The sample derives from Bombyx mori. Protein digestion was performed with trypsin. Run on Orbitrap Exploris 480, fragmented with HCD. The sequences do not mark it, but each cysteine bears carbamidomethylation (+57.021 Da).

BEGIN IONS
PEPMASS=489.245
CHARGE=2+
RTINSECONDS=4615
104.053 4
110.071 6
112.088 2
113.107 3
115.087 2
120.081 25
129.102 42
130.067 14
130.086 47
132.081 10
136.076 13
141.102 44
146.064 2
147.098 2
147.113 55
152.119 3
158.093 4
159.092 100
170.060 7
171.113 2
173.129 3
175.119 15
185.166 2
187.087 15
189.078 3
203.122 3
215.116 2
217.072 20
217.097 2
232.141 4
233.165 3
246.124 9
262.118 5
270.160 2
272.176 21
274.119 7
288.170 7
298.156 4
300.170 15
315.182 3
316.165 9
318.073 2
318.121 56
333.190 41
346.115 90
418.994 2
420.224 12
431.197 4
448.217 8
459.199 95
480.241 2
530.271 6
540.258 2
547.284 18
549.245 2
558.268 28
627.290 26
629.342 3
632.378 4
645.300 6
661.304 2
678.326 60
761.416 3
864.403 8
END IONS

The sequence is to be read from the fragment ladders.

The neutral mass is 976.475 Da for the 2+ precursor at m/z 489.245.

y series read C-terminus first; origin at water plus a proton (19.018):
y1 175.119: +156.101 = R
y2 232.141: +57.022 = G
y3 333.190: +101.049 = T
y4 448.217: +115.027 = D
y5 547.284: +99.067 = V
y6 678.326: +131.042 = M
y7 864.403: +186.077 = W
Intact peptide (MH+) less the final y ion: 113.08 = L/I

In the b series, reading runs from the N-terminus and begins at a proton (1.007):
b2 300.170: +299.163 = a gap (could be L/I + W, in either order)
b(n) 645.300: +345.130 = a stretch that the mass alone does not identify
How far from the last b ion to MH+ minus water? 314.17 = a gap (could be K + W, in either order)

The spectrum is assigned to LWMVDTGR, calculated mass 976.480 Da. Telling L from I takes more than these masses.

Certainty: high
Annotation: imm. M (104.053), imm. R-NH3 (112.088), y1-NH3 (158.093), imm. W (159.092), y1 (175.119), y2-NH3 (215.116), y2 (232.141), a2 (272.176), b2 (300.170), y3-H2O (315.182), y3-NH3 (316.165), y3 (333.190), y4 (448.217), parent-H2O++ (480.241), y5 (547.284), b5-H2O (627.290), b5 (645.300), y6-NH3 (661.304), y6 (678.326), y7 (864.403)